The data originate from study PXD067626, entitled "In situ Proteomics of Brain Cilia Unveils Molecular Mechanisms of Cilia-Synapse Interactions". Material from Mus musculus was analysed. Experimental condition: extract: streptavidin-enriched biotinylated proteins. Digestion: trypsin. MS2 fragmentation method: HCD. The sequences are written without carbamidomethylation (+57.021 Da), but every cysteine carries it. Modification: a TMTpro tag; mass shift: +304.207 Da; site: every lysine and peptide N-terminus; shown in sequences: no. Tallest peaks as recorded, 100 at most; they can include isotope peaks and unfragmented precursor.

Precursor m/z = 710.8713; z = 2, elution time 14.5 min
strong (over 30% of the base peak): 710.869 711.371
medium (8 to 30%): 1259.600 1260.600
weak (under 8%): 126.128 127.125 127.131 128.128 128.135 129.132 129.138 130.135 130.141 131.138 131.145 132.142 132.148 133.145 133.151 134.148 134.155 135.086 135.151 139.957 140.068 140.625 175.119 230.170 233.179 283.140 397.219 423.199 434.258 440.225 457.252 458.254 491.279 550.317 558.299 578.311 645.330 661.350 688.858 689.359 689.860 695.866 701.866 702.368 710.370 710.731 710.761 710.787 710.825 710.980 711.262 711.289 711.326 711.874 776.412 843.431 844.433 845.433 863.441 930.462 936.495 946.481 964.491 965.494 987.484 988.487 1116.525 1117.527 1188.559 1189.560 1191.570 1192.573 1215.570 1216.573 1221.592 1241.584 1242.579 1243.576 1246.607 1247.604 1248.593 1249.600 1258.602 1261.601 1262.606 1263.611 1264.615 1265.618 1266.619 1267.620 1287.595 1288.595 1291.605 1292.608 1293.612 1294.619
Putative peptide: EGSPTSTPGGAR
Probability: 99%
Mods: only the fixed ones; Calculated mass: 1419.7279 Da; Matched intensity: 57%; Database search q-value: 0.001; Protein match: Brevican core protein (Bcan, Q61361); Location: 527-538; Species: Mus musculus; Measured neutral mass: 1419.728 Da; Stretches of unproven order: P4-T5, P8-A11
Peak labels: 126.128 reporter; 127.125 reporter; 127.131 reporter; 128.128 reporter; 128.135 reporter; 129.132 reporter; 129.138 reporter; 130.135 reporter; 130.141 reporter; 131.138 reporter; 131.145 reporter; 132.142 reporter; 132.148 reporter; 133.145 reporter; 133.151 reporter; 134.148 reporter; 134.155 reporter; 135.151 reporter; 175.119 y_1; 283.140 int. PGGA; 434.258 b_1; 440.225 y_5-17; 457.252 y_5; 458.254 y_5+i; 491.279 b_2; 550.317 a_3; 558.299 y_6; 578.311 b_3; 645.330 y_7; 701.866 precursor-18^2; 702.368 precursor-18^2+i; 710.869 precursor^2; 776.412 b_5; 843.431 y_9; 844.433 y_9+i; 845.433 y_9+2i; 863.441 b_6; 930.462 y_10; 936.495 a_7; 946.481 b_7-18; 964.491 b_7; 965.494 b_7+i; 987.484 y_11; 988.487 y_11+i